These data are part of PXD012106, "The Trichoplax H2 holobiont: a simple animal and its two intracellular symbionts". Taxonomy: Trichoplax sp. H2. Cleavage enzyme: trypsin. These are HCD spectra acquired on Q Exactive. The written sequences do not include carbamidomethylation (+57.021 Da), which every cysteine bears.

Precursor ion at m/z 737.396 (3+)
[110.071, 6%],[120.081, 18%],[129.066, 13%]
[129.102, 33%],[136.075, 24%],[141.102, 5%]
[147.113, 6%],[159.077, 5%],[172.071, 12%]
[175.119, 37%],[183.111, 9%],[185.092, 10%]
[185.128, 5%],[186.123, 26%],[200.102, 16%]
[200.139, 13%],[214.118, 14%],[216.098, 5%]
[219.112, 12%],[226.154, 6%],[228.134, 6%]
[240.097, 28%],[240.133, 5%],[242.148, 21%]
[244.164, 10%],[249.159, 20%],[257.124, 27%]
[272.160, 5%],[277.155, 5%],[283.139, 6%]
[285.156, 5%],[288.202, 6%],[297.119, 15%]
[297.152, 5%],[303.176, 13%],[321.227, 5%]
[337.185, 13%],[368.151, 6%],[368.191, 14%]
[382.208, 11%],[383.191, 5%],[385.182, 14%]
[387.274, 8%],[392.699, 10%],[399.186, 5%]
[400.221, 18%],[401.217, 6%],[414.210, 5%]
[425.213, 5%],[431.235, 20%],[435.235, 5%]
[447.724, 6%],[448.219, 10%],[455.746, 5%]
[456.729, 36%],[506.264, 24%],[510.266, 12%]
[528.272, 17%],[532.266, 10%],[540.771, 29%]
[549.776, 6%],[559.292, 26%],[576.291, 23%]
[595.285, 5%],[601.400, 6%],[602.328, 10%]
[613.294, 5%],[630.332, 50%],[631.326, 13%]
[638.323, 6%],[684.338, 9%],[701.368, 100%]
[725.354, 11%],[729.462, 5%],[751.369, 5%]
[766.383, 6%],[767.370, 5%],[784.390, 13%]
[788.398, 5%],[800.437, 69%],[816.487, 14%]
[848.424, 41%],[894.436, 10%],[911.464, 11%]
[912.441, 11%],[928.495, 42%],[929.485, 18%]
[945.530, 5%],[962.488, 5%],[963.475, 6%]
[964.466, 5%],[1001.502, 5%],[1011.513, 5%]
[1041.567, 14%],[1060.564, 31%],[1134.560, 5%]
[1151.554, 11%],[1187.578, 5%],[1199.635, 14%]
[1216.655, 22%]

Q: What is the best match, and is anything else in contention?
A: QATVQQQQVSALQVAAQQQR, 99%

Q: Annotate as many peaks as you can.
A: 701.368 y(6), 800.437 y(7), 630.332 y(5), 928.495 y(8), 175.119 y(1), 559.292 y(4), 242.148 internal-VAA, 431.235 y(3), 400.221 b(4), 528.272 b(5), 200.102 b(2), 385.182 internal-QQQ, 1041.567 y(9), 1199.635 y(11), 784.390 b(7), 303.176 y(2), 510.266 b(5)-H2O, 912.441 b(8), 911.464 y(8)-NH3, 382.208 b(4)-H2O, 894.436 b(8)-H2O, 684.338 y(6)-NH3, 283.139 b(3)-H2O, 766.383 b(7)-H2O, 638.323 b(6)-H2O, 383.191 b(4)-NH3, 767.370 b(7)-NH3, 1011.513 b(9), 414.210 y(3)-NH3, 613.294 y(5)-NH3, 272.160 internal-ATV